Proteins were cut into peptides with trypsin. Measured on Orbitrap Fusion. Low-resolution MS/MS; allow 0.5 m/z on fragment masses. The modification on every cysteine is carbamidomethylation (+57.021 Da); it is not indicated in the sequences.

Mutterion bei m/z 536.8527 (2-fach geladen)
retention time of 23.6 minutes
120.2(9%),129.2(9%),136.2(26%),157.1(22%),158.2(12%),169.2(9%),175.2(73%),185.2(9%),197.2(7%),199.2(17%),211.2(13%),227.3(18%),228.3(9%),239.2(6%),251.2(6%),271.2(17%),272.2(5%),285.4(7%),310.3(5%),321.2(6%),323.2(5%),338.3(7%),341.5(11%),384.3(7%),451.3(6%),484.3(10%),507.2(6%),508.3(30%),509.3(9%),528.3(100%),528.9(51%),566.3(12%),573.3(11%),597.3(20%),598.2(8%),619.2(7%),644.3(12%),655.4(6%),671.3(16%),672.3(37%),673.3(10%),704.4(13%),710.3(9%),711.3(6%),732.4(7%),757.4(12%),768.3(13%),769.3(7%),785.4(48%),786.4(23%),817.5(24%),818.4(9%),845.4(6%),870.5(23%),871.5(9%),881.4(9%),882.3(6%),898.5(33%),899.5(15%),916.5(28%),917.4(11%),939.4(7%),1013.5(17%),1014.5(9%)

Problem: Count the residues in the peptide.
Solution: 9 residues in total.

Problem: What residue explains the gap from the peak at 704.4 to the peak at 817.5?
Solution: The step is 113.1; leucine or isoleucine (L/I) has residue mass 113.1 and matches it.

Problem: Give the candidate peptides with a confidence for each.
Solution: {"RVLGFVLLR": "99%"}

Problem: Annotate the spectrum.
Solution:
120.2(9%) unassigned,129.2(9%) unassigned,136.2(26%) unassigned,157.1(22%) unassigned,158.2(12%) unassigned,169.2(9%) unassigned,175.2(73%) y1,185.2(9%) unassigned,197.2(7%) unassigned,199.2(17%) unassigned,211.2(13%) unassigned,227.3(18%) unassigned,228.3(9%) unassigned,239.2(6%) b2-NH3,251.2(6%) unassigned,271.2(17%) unassigned,272.2(5%) unassigned,285.4(7%) unassigned,310.3(5%) unassigned,321.2(6%) unassigned,323.2(5%) unassigned,338.3(7%) unassigned,341.5(11%) unassigned,384.3(7%) unassigned,451.3(6%) unassigned,484.3(10%) unassigned,507.2(6%) unassigned,508.3(30%) unassigned,509.3(9%) unassigned,528.3(100%) unassigned,528.9(51%) unassigned,566.3(12%) unassigned,573.3(11%) b5,597.3(20%) unassigned,598.2(8%) unassigned,619.2(7%) unassigned,644.3(12%) a6,655.4(6%) b6-NH3,671.3(16%) unassigned,672.3(37%) b6,673.3(10%) b6 iso1,704.4(13%) y6,710.3(9%) unassigned,711.3(6%) unassigned,732.4(7%) unassigned,757.4(12%) a7,768.3(13%) b7-NH3,769.3(7%) b7-NH3 iso1,785.4(48%) b7,786.4(23%) b7 iso1,817.5(24%) y7,818.4(9%) y7 iso1,845.4(6%) unassigned,870.5(23%) a8,871.5(9%) unassigned,881.4(9%) b8-NH3,882.3(6%) b8-NH3 iso1,898.5(33%) b8,899.5(15%) unassigned,916.5(28%) y8,917.4(11%) y8 iso1,939.4(7%) unassigned,1013.5(17%) unassigned,1014.5(9%) unassigned